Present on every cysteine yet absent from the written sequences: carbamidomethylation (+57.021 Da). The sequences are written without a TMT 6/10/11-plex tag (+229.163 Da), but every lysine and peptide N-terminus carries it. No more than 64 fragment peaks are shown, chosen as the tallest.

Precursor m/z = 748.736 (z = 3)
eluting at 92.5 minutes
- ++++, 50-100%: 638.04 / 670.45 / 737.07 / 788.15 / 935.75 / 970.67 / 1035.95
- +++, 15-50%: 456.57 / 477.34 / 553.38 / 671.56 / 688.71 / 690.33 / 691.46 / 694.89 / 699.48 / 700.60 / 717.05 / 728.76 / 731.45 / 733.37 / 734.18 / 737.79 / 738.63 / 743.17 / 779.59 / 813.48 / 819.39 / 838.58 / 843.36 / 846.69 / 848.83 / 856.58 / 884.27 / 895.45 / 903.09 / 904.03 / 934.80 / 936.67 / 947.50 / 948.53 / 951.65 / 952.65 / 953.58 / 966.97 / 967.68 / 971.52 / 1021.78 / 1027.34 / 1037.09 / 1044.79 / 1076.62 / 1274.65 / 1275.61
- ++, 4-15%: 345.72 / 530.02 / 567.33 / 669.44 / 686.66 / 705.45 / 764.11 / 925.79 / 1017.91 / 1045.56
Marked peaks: 553.38 is y4, 690.33 is y5 +H, 345.72 is y5++, 819.39 is y6 +E, 947.50 is y7 +Q, 1076.62 is y8 +E, 1274.65 is y10 +PT, 638.04 is y10++, 694.89 is y11++ +N, 788.15 is y13++ +VS, 951.65 is y16++ +LVD, 670.45 is b4, 856.58 is b6 +VS, 970.67 is b7 +N, 846.69 is b13++, 903.09 is b14++ +L, 966.97 is b15++ +Q, 1035.95 is b16++ +H, 838.58 is b6-H2O, 952.65 is b7-H2O, 671.56 is b4 isotope, 691.46 is y5 isotope, 948.53 is y7 isotope, 971.52 is b7 isotope, 1275.61 is y10 isotope
First choice: ILVDVSNPTEQEHLQHR
Conf.: 99%
Mods: only the fixed ones; Elemental formula: C94[13C]4H159N28[15N]O31; Theoretical neutral mass: 2243.1861 Da; Share of listed intensity explained: 46%; Bond coverage: 12 of 16; From protein: Metalloreductase STEAP3 (STEAP3, Q658P3); Residues: 110-126; Species: Homo sapiens; Observed mass: 2243.186 Da

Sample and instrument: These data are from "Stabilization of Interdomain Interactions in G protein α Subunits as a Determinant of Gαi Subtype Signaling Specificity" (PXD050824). The sample analysed here came from Homo sapiens. Proteins were cut into peptides with trypsin. Fragment spectra were generated by CID and measured on Orbitrap Fusion. Fragments were measured at unit resolution, so match them within 0.5 m/z.